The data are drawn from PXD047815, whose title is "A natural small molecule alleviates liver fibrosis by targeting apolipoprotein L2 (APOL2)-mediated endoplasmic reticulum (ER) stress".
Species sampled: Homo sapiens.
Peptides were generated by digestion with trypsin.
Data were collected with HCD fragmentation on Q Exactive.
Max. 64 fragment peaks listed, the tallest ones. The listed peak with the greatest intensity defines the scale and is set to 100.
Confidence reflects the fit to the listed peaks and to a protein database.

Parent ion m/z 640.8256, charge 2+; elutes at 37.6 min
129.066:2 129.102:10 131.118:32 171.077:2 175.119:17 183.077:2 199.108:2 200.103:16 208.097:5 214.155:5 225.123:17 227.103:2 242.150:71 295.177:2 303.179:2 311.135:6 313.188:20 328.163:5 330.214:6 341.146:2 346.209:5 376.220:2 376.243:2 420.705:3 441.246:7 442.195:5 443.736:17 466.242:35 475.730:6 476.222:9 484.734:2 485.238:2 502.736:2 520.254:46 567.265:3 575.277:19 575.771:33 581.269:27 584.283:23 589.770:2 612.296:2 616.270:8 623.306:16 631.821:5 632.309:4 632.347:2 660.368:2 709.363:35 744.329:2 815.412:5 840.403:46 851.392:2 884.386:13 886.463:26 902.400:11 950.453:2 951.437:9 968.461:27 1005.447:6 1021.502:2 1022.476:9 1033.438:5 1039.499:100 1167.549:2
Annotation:
- y1 +R, 175.12
- y2 +Q, 303.18
- y3 +Y, 466.24
- y4 +D, 581.27
- y5 +K, 709.36
- y6 +M, 840.40
- y6++, 420.71
- y7 +Q, 968.46
- y7++, 484.73
- y8 +A, 1039.50
- y8++, 520.25
- y9 +Q, 1167.55
- y9++, 584.28
- b2 +LQ, 242.15
- b3 +A, 313.19
- b4 +Q, 441.25
- b7 +MKD, 815.41
- y7-H2O, 950.45
- y7-NH3, 951.44
- y7-H2O++, 475.73
- y7-NH3++, 476.22
- y8-NH3, 1022.48
- y9-H2O++, 575.28
- y9-NH3++, 575.77
- b2-NH3, 225.12
- b3-H2O, 295.18
- a2, 214.16
- prec-H2O++, 631.82
- prec-NH3++, 632.31
- internal QA, 200.10
- internal QAQ, 328.16
- y7++ isotope, 485.24
Proposed peptide: LQAQMKDYQR [very strong]
Bond coverage: 9 of 9; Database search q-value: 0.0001; Protein's organism: Homo sapiens; Order not fixed by the main ion series: none